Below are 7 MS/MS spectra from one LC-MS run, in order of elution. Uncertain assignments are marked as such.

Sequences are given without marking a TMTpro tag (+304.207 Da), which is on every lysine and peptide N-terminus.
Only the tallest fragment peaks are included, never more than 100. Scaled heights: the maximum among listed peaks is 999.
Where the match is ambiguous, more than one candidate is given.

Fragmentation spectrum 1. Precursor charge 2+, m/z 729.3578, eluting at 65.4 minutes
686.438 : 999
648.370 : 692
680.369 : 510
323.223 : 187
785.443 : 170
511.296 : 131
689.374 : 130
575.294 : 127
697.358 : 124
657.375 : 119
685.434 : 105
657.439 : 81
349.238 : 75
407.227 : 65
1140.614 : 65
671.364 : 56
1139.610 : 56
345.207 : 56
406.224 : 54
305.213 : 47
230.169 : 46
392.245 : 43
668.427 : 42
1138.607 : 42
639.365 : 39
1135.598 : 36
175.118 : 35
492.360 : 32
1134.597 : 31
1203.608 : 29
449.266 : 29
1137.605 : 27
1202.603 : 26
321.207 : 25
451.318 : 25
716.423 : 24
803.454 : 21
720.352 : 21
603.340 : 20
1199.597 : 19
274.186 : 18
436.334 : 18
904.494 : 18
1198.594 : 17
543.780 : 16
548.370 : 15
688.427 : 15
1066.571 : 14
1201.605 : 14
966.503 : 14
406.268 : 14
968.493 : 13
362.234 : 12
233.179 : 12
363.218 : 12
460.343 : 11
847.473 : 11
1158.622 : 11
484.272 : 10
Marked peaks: 175.118 -> y1, 274.186 -> y2, 305.213 -> whole tag, 392.245 -> b1, 449.266 -> b2, 511.296 -> y5-CH4SO, 575.294 -> y5, 603.340 -> b4, 680.369 -> precursor-H3PO4²⁺, 688.427 -> a5, 697.358 -> precursor-CH4SO²⁺, 716.423 -> b5, 720.352 -> precursor-H2O²⁺, 785.443 -> b6-H3PO4, 968.493 -> y10-H3PO4
Putative peptide: SGPGLS[Phospho]PGM[Oxidation]VR 90%
Cleavages seen: 7 of 10
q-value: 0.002
Peptide ends: one end was not made by the enzyme

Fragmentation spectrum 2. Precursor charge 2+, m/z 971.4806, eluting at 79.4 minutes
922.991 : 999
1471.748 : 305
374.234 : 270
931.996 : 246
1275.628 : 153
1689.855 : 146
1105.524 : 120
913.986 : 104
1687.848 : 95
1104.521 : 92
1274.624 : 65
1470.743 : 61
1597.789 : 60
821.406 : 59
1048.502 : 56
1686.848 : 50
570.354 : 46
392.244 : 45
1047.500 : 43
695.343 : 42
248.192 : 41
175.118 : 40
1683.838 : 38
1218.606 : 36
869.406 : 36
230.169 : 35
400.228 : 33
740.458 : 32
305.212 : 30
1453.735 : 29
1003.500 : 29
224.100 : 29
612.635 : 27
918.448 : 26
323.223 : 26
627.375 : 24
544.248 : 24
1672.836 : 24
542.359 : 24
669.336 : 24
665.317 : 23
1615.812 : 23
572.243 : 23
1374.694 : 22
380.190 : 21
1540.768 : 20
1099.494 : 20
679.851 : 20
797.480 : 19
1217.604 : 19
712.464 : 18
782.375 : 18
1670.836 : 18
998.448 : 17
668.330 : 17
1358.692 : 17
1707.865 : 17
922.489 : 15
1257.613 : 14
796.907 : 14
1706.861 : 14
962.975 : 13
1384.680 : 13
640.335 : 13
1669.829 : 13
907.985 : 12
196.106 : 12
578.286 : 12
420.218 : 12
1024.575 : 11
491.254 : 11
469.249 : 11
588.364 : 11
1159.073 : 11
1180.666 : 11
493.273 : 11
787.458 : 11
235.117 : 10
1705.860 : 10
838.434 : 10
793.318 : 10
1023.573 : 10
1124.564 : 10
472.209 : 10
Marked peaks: 175.118 -> y1, 305.212 -> whole tag, 420.218 -> y4, 472.209 -> b1, 491.254 -> y5, 544.248 -> y12-NH3²⁺, 570.354 -> b3-H3PO4, 578.286 -> y6, 627.375 -> b4-H3PO4, 640.335 -> a3, 665.317 -> y7, 668.330 -> b3, 740.458 -> b5-H3PO4, 797.480 -> b6-H3PO4, 821.406 -> y9, 838.434 -> b5, 922.489 -> precursor-H3PO4²⁺, 1023.573 -> b8-H3PO4, 1024.575 -> b8-H3PO4 M+1, 1047.500 -> y11, 1048.502 -> y11 M+1, 1104.521 -> y12, 1105.524 -> y12 M+1, 1217.604 -> y13, 1274.624 -> y14, 1470.743 -> y16
Putative peptide: S[Phospho]PVGLGPEGVSSASSAR 99%
Cleavages seen: 11 of 16
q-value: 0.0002

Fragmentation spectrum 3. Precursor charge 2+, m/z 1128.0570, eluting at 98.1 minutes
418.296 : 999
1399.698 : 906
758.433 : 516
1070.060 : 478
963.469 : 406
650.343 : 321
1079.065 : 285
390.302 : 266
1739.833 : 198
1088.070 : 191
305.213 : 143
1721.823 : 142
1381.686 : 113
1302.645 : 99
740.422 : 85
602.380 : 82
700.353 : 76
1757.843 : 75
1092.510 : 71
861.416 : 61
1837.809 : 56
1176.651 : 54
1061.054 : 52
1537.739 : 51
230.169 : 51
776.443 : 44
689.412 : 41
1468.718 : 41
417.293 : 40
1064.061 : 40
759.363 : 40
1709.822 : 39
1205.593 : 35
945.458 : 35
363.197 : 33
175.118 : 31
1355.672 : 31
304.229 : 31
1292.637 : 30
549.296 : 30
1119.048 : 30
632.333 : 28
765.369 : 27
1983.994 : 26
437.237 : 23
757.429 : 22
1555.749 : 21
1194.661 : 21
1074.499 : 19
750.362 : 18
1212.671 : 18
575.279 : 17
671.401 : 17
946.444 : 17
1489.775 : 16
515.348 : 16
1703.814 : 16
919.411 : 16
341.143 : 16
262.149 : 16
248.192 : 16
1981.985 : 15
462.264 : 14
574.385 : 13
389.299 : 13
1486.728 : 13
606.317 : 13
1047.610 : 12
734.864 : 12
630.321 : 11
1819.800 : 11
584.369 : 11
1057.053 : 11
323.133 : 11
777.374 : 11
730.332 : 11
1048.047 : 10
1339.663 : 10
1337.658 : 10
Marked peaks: 175.118 -> y1, 262.149 -> y2, 305.213 -> whole tag, 363.197 -> y3, 390.302 -> a1, 418.296 -> b1, 437.237 -> int PPLE, 462.264 -> y4, 515.348 -> b2, 549.296 -> y5, 574.385 -> a3, 584.369 -> b3-H2O, 602.380 -> b3, 632.333 -> y6-H2O, 650.343 -> y6, 671.401 -> b4-H2O, 689.412 -> b4, 700.353 -> y13²⁺, 734.864 -> y14-H3PO4²⁺, 758.433 -> b5-H3PO4, 765.369 -> y7, 919.411 -> y17²⁺, 945.458 -> y9-H2O, 946.444 -> y9-NH3, 963.469 -> y9, 1074.499 -> y10-H2O, 1079.065 -> precursor-H3PO4²⁺, 1092.510 -> y10, 1119.048 -> precursor-H2O²⁺, 1194.661 -> b9-H3PO4, 1205.593 -> y11, 1292.637 -> b9, 1302.645 -> y12, 1381.686 -> y13-H2O, 1399.698 -> y13, 1468.718 -> y14-H3PO4, 1555.749 -> y15-H3PO4, 1739.833 -> y17-H3PO4, 1819.800 -> y17-H2O, 1837.809 -> y17
Putative peptide: LPSSS[Phospho]PPLEPTDTSVTSR 99%
Cleavages seen: 16 of 17
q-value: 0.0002

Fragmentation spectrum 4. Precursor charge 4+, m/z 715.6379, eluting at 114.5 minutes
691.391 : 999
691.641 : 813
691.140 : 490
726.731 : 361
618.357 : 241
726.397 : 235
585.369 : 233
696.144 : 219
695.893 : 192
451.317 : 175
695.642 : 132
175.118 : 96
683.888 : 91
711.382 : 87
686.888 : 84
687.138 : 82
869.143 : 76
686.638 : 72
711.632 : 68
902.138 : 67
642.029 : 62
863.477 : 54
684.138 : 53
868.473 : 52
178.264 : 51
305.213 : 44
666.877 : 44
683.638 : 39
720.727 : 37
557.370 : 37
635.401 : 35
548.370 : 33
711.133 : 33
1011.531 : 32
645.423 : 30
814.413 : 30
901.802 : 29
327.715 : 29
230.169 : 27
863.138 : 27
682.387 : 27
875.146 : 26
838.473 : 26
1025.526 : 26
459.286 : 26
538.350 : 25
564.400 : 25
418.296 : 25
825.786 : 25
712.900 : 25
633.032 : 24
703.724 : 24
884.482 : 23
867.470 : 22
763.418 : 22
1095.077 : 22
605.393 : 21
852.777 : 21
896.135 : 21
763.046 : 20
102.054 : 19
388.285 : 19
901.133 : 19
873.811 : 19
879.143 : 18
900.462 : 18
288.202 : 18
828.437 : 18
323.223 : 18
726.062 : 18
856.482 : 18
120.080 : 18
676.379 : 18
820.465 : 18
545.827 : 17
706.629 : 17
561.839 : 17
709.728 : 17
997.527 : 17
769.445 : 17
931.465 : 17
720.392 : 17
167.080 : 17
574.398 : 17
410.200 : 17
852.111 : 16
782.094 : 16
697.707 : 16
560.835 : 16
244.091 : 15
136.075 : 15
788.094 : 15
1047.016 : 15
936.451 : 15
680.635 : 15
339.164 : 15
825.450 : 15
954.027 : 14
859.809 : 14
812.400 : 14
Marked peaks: 102.054 -> imm E, 175.118 -> y1, 288.202 -> y2, 305.213 -> whole tag, 327.715 -> b3-NH3²⁺, 418.296 -> b1, 545.827 -> b7-NH3²⁺, 557.370 -> b2-NH3, 574.398 -> b2, 585.369 -> y5, 642.029 -> b14³⁺, 691.140 -> precursor-H3PO4⁴⁺, 691.391 -> precursor-H3PO4⁴⁺ M+1, 691.641 -> precursor-H3PO4⁴⁺ M+2, 711.133 -> precursor-H2O⁴⁺, 711.382 -> precursor-NH3⁴⁺, 711.632 -> precursor-NH3⁴⁺ M+1, 712.900 -> b10²⁺, 763.418 -> y14-H3PO4²⁺, 769.445 -> b11²⁺, 812.400 -> y14²⁺, 838.473 -> y8-H3PO4, 884.482 -> b13²⁺, 936.451 -> y8, 954.027 -> b14-NH3²⁺, 997.527 -> y18-H3PO4²⁺
Putative peptide: IRPPPELETSLTERPSS[Phospho]PSLLR 65%; IRPPPELETSLTERPS[Phospho]SPSLLR 10%; IRPPPELETSLT[Phospho]ERPSSPSLLR 5%

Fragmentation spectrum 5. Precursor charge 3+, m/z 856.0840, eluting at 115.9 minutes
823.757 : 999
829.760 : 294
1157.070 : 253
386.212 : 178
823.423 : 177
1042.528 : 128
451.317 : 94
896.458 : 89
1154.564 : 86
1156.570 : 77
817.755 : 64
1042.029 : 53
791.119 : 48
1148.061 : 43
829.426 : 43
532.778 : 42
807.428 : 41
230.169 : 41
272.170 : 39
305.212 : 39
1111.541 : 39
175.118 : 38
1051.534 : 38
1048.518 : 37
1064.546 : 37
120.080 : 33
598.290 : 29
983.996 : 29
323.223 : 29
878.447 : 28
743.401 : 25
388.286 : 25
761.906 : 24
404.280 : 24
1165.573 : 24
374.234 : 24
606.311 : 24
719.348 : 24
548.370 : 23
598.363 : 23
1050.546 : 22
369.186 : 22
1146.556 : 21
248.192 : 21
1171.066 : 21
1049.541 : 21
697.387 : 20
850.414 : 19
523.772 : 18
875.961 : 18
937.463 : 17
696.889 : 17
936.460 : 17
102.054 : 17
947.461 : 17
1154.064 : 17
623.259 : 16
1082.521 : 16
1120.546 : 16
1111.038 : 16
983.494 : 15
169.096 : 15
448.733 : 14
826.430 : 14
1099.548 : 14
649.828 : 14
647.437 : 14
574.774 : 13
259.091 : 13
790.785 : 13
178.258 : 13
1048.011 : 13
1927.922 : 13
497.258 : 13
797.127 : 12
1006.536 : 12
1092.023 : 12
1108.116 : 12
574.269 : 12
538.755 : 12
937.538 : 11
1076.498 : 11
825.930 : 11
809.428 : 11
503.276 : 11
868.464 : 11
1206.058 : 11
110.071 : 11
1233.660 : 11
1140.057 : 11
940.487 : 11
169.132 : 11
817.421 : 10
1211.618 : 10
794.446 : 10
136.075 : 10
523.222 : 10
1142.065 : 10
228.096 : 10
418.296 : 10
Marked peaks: 102.054 -> imm E, 175.118 -> y1, 272.170 -> y2, 305.212 -> whole tag, 369.186 -> y3-NH3, 386.212 -> y3, 503.276 -> b2-H3PO4, 598.290 -> y5, 696.889 -> y13²⁺, 697.387 -> y13²⁺ M+1, 719.348 -> b4-H3PO4, 817.421 -> y15-NH3²⁺, 823.423 -> precursor-H3PO4³⁺, 825.930 -> y15²⁺, 826.430 -> y15²⁺ M+1, 850.414 -> precursor-NH3³⁺, 936.460 -> y8-NH3, 937.463 -> y8-NH3 M+1, 947.461 -> b6-H3PO4, 983.494 -> y18²⁺, 983.996 -> y18²⁺ M+1, 1042.029 -> b17-H3PO4²⁺, 1042.528 -> b17-H3PO4²⁺ M+1, 1048.011 -> y19²⁺, 1049.541 -> y9-NH3, 1050.546 -> y9-NH3 M+1, 1076.498 -> b7-H3PO4, 1233.660 -> y11-NH3
Putative peptide: S[Phospho]ESEVEEAAAIIAQRPDNPR 95%
Cleavages seen: 8 of 19
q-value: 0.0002

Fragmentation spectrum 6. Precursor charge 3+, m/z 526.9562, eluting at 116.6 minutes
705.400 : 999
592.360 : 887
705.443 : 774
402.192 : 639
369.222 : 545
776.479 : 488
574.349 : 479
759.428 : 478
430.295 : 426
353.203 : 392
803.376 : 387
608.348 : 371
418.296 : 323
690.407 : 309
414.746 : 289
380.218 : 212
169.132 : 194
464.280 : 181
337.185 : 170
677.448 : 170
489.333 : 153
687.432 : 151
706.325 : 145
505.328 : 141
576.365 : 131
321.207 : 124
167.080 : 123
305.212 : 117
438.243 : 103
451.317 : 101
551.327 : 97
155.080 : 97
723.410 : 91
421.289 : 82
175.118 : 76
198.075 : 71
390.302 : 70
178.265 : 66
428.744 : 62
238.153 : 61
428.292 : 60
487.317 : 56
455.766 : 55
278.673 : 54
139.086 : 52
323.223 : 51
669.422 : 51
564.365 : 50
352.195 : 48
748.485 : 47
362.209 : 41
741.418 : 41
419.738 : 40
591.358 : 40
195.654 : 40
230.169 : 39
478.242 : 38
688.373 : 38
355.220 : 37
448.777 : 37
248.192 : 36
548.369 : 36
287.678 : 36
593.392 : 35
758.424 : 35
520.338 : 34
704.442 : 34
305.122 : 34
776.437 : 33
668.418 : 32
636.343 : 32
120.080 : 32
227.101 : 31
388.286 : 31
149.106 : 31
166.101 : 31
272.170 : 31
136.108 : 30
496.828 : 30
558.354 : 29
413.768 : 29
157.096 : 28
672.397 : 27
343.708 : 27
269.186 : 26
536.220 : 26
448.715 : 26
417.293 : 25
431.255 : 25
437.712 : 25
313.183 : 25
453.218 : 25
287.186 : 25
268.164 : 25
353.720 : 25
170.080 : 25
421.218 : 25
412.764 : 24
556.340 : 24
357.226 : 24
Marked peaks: 155.080 -> int PG, 175.118 -> y1, 268.164 -> int PGL, 272.170 -> y2, 305.212 -> whole tag, 352.195 -> y3-NH3, 353.203 -> y7-H3PO4²⁺, 369.222 -> y3, 390.302 -> a1, 402.192 -> y7²⁺, 418.296 -> b1, 437.712 -> y8²⁺, 438.243 -> y4-H3PO4, 487.317 -> b2-H2O, 505.328 -> b2, 536.220 -> y4, 551.327 -> y5-H3PO4, 564.365 -> a3, 574.349 -> b3-H2O, 592.360 -> b3, 608.348 -> y6-H3PO4, 677.448 -> a4, 687.432 -> b4-H2O, 705.400 -> y7-H3PO4, 705.443 -> b4, 706.325 -> y6, 748.485 -> a5, 776.437 -> y8-H3PO4, 776.479 -> b5, 803.376 -> y7
Putative peptide: ISSLAPGLS[Phospho]PPR 99%
Cleavages seen: 10 of 11
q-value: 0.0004

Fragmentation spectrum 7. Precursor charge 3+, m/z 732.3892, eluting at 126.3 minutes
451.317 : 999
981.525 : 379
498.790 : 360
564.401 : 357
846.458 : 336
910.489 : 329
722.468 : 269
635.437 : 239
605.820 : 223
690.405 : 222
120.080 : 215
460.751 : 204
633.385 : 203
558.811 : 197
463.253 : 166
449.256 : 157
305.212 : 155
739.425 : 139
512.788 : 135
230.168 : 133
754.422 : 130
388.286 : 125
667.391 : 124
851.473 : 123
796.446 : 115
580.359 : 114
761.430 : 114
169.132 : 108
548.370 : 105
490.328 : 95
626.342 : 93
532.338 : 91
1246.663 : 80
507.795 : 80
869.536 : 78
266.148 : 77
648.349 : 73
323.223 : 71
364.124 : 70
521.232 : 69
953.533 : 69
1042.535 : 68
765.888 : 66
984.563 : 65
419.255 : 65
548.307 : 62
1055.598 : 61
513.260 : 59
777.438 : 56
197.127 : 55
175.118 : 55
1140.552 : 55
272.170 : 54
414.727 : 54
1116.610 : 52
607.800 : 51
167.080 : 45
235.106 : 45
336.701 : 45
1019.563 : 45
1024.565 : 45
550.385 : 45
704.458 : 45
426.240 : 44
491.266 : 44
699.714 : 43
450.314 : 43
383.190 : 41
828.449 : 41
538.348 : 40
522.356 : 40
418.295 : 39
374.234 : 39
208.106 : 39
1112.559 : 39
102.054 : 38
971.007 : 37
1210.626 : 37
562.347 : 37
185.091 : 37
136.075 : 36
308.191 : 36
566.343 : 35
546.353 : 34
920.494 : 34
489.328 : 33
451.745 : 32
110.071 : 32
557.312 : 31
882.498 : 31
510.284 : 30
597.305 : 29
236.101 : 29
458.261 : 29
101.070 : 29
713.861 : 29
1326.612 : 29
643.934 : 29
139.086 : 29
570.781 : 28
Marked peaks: 120.080 -> imm F, 305.212 -> whole tag, 364.124 -> int S[Phospho]PV, 383.190 -> int PVAD, 419.255 -> b1, 451.317 -> y1, 532.338 -> b2, 564.401 -> y2, 633.385 -> b3, 635.437 -> y3, 690.405 -> b4, 704.458 -> y4-H2O, 722.468 -> y4, 777.438 -> b5, 846.458 -> b6-H3PO4, 869.536 -> y5, 984.563 -> y6, 1055.598 -> y7, 1112.559 -> a8, 1140.552 -> b8, 1326.612 -> b10
Putative peptide: NITGSS[Phospho]PVADFSAIK 98%
Cleavages seen: 12 of 14
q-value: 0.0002

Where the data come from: Sample conditions: fraction: 5. The digesting enzyme was trypsin. Peptides were fragmented with HCD.